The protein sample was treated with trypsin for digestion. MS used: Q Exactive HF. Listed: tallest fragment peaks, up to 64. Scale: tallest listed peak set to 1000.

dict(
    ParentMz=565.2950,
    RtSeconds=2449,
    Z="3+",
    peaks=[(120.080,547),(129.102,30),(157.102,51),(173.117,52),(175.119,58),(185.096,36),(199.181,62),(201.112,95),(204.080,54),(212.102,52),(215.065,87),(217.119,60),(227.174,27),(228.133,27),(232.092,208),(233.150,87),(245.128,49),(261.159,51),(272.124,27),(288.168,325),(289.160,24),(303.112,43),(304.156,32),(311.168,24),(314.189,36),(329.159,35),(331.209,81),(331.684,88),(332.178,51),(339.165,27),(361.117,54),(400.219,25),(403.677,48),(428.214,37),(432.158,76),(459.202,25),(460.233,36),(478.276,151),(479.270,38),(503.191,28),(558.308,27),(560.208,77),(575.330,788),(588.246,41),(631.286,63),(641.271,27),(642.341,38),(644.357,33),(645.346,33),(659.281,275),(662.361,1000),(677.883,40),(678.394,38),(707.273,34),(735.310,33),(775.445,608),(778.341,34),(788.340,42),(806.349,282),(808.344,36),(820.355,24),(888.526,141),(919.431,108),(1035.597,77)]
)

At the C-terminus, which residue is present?
Arginine, i.e. R.

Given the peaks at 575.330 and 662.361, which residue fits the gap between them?
The spacing comes out at 87.031. That corresponds to serine (S), residue mass 87.032.

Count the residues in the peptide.
16 residues long.

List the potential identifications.
1. AC(cam)AEAGVFLISPFVGR, probability 99%

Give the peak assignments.
175.119	y1
331.209	y3
478.276	y4
575.330	y5
288.168	y5(2+)
662.361	y6
331.684	y6(2+)
775.445	y7
888.526	y8
1035.597	y9
303.112	b3
432.158	b4
503.191	b5
560.208	b6
659.281	b7
806.349	b8
919.431	b9
558.308	y5-NH3
641.271	b7-H2O
788.340	b8-H2O
204.080	a2
631.286	a7
199.181	LI-CO internal
227.174	LI internal
228.133	AGV internal
245.128	PF internal
261.159	FL internal
272.124	AEA internal
361.117	C(cam)AE internal
120.080	imm(F)

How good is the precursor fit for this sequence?
The error is -1.5 ppm, given a calculated m/z of 565.2959.

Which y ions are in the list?
y1, y3, y4, y5, y6, y7, y8 and y9.

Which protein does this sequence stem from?
Transaldolase B (talB, P0A871), residues 166 to 181; number of other genes with the same peptide: 1.